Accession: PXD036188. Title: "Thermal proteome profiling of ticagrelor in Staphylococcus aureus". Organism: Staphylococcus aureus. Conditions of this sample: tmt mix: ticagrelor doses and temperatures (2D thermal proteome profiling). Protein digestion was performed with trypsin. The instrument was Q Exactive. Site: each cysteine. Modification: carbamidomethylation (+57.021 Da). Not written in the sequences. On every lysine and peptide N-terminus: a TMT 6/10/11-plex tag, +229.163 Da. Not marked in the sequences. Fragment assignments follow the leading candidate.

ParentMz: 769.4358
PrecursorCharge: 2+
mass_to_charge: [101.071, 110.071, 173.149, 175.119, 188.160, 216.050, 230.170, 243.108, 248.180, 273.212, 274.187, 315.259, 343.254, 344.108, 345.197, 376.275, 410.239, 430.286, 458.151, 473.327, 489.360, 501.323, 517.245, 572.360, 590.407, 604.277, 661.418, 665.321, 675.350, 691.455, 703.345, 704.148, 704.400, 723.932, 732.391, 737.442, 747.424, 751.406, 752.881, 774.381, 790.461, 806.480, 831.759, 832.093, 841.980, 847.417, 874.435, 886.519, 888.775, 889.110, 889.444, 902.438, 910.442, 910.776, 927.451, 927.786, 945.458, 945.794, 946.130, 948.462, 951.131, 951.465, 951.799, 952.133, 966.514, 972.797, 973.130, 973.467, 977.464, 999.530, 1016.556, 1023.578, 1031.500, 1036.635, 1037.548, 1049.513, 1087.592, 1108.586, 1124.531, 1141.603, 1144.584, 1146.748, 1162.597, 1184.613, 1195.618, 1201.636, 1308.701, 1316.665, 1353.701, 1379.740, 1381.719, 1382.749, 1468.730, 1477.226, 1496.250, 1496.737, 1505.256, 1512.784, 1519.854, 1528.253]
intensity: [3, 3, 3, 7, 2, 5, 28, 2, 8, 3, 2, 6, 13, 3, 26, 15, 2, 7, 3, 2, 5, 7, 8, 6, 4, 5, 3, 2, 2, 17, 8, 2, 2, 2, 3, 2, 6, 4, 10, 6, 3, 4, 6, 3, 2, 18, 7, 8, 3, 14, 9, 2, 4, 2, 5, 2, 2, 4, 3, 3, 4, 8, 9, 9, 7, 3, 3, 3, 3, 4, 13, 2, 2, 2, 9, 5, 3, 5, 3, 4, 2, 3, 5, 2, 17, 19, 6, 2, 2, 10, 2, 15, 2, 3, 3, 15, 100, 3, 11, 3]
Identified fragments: [(376.28, "y1 +K"), (489.36, "y2 +L"), (590.41, "y3 +T"), (691.46, "y4 +T"), (806.48, "y5 +D"), (966.51, "y6 +C"), (1037.55, "y7 +A"), (1108.59, "y8 +A"), (1195.62, "y9 +S"), (343.25, "b1 +L"), (430.29, "b2 +S"), (501.32, "b3 +A"), (572.36, "b4 +A"), (732.39, "b5 +C"), (847.42, "b6 +D"), (948.46, "b7 +T"), (1049.51, "b8 +T"), (1162.60, "b9 +L"), (1031.50, "b8-H2O"), (1144.58, "b9-H2O"), (315.26, "a1"), (473.33, "a3"), (704.40, "a5"), (230.17, "tag ion")]
Putative IDs:
- LSAACDTTLK [99%]
Mods: only the fixed ones | Molecular formula: C60[13C]8H118N14[15N]2O21S | Source protein: Exodeoxyribonuclease 7 small subunit (xseB, P67460) | Organism: Staphylococcus aureus | Order taken from the database: none